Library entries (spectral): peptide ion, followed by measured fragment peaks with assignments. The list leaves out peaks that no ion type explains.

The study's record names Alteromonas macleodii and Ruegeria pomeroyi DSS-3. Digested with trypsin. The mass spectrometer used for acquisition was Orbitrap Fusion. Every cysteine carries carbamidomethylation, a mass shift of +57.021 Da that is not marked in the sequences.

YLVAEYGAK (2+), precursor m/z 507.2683
mz = 249.159; h = 100; annotation = a2,
mz = 737.382; h = 64; annotation = y7,
mz = 638.314; h = 37; annotation = y6,
mz = 438.234; h = 33; annotation = y4,
mz = 277.154; h = 30; annotation = b2,
mz = 275.171; h = 23; annotation = y3,
mz = 201.087; h = 13; annotation = int. AE,
mz = 567.276; h = 12; annotation = y5,
mz = 850.466; h = 11; annotation = y8,
mz = 171.113; h = 10; annotation = int. VA,
mz = 173.092; h = 9; annotation = int. AE-CO,
mz = 300.155; h = 9; annotation = int. VAE,
mz = 218.149; h = 8; annotation = y2,
mz = 185.165; h = 5; annotation = int. LV-CO,
mz = 421.170; h = 5; annotation = int. AEYG,
mz = 549.267; h = 4; annotation = y5-H2O,
mz = 292.129; h = 3; annotation = int. YGA,
mz = 221.092; h = 3; annotation = int. YG,
mz = 201.123; h = 3; annotation = y2-NH3,
mz = 213.159; h = 3; annotation = int. LV
Confidence: 0.99

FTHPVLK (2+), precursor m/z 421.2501
mz = 456.318; h = 100; annotation = y4,
mz = 260.197; h = 56; annotation = y2,
mz = 221.128; h = 38; annotation = a2,
mz = 386.182; h = 34; annotation = b3,
mz = 297.192; h = 28; annotation = y5(2+),
mz = 310.212; h = 25; annotation = int. PVL,
mz = 368.172; h = 23; annotation = b3-H2O,
mz = 593.378; h = 19; annotation = y5,
mz = 336.168; h = 19; annotation = int. THP,
mz = 582.304; h = 15; annotation = b5,
mz = 334.187; h = 13; annotation = int. HPV,
mz = 447.272; h = 13; annotation = int. HPVL,
mz = 694.424; h = 13; annotation = y6,
mz = 359.265; h = 12; annotation = y3
Confidence: 0.99